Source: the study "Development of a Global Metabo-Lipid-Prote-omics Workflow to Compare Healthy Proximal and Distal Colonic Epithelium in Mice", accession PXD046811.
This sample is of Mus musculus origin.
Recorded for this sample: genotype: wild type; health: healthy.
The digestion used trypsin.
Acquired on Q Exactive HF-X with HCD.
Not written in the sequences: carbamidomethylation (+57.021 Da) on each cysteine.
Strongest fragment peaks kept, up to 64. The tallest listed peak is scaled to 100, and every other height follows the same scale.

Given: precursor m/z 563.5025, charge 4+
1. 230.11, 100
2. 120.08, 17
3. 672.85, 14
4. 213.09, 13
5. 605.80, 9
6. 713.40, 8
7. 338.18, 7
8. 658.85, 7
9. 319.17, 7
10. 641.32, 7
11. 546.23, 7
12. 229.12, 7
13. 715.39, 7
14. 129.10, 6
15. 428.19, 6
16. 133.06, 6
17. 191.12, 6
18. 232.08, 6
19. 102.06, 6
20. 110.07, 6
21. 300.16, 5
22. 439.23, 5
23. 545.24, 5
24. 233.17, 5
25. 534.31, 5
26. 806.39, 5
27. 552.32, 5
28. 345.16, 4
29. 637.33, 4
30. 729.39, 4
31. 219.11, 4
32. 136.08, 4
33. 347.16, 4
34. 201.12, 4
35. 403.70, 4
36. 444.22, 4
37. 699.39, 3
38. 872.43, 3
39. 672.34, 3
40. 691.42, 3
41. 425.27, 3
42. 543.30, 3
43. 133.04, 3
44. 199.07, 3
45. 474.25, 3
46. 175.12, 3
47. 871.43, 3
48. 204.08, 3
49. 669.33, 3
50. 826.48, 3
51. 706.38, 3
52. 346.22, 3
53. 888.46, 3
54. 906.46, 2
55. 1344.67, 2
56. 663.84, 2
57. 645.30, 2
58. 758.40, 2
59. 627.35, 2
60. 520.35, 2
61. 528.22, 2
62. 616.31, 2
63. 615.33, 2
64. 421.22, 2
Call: AFACFDEEASGFIHEDHLR - 90%
PTMs: only the fixed ones | Molecular formula: C99H139N27O32S | Monoisotopic mass: 2249.9800 Da | Error: +0.4 ppm | Bond coverage: 7 of 18 | Protein: Myosin regulatory light polypeptide 9 (Myl9, Q9CQ19) | Residues: 106-124 | Taxon: Mus musculus | Residues the ladder does not order: A1-F2, A3-E8, S10-I13, E15-D16, H17-L18
Fragment ions:
102.06 imm E
110.07 imm H
120.08 imm F
133.04 imm C(cam)
175.12 y1
191.12 a2
219.11 b2
403.70 y6^2+
425.27 y3
605.80 y10^2+
641.32 y11^2+
669.33 y5
806.39 y6